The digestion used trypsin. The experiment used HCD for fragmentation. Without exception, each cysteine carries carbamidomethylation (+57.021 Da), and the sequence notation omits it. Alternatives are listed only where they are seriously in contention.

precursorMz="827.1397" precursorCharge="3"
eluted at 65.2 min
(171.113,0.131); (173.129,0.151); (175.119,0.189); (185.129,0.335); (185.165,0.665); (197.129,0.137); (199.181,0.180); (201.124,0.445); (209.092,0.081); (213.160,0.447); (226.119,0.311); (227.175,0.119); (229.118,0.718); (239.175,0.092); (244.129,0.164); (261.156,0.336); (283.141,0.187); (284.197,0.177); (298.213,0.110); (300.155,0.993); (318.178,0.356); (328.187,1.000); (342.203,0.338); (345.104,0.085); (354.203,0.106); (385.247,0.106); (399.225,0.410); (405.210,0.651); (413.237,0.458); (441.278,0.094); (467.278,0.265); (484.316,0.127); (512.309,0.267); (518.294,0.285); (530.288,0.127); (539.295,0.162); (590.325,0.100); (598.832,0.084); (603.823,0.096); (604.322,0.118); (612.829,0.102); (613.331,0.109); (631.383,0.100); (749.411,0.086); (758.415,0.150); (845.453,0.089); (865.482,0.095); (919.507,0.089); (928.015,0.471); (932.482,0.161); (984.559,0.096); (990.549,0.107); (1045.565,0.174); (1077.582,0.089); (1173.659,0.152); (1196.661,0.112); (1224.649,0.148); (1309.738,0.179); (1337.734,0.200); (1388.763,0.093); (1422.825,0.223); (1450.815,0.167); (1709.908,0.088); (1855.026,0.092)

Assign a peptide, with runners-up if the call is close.
VLDLAIPVNRPGQLQSFLLSGNK
P(correct): 0.99

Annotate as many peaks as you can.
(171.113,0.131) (unknown); (173.129,0.151) (unknown); (175.119,0.189) (unknown); (185.129,0.335) (unknown); (185.165,0.665) (a2); (197.129,0.137) (unknown); (199.181,0.180) (unknown); (201.124,0.445) (unknown); (209.092,0.081) (unknown); (213.160,0.447) (b2); (226.119,0.311) (unknown); (227.175,0.119) (unknown); (229.118,0.718) (unknown); (239.175,0.092) (unknown); (244.129,0.164) (y2-NH3); (261.156,0.336) (y2); (283.141,0.187) (int PGQ); (284.197,0.177) (unknown); (298.213,0.110) (int LAI); (300.155,0.993) (int DLA); (318.178,0.356) (y3); (328.187,1.000) (b3); (342.203,0.338) (int LDL); (345.104,0.085) (unknown); (354.203,0.106) (unknown); (385.247,0.106) (unknown); (399.225,0.410) (unknown); (405.210,0.651) (y4); (413.237,0.458) (int LDLA); (441.278,0.094) (unknown); (467.278,0.265) (unknown); (484.316,0.127) (a5); (512.309,0.267) (b5); (518.294,0.285) (y5); (530.288,0.127) (unknown); (539.295,0.162) (unknown); (590.325,0.100) (unknown); (598.832,0.084) (unknown); (603.823,0.096) (unknown); (604.322,0.118) (unknown); (612.829,0.102) (unknown); (613.331,0.109) (unknown); (631.383,0.100) (y6); (749.411,0.086) (unknown); (758.415,0.150) (unknown); (845.453,0.089) (unknown); (865.482,0.095) (y8); (919.507,0.089) (y17-NH3(2+)); (928.015,0.471) (y17(2+)); (932.482,0.161) (unknown); (984.559,0.096) (y18(2+)); (990.549,0.107) (unknown); (1045.565,0.174) (unknown); (1077.582,0.089) (unknown); (1173.659,0.152) (unknown); (1196.661,0.112) (unknown); (1224.649,0.148) (unknown); (1309.738,0.179) (unknown); (1337.734,0.200) (unknown); (1388.763,0.093) (y13); (1422.825,0.223) (unknown); (1450.815,0.167) (unknown); (1709.908,0.088) (unknown); (1855.026,0.092) (y17)

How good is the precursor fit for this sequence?
Calc. m/z 827.1392, error +0.6 ppm.

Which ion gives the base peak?
The ion b3 accounts for m/z 328.187: the first 3 residues (VLD), charge 1+.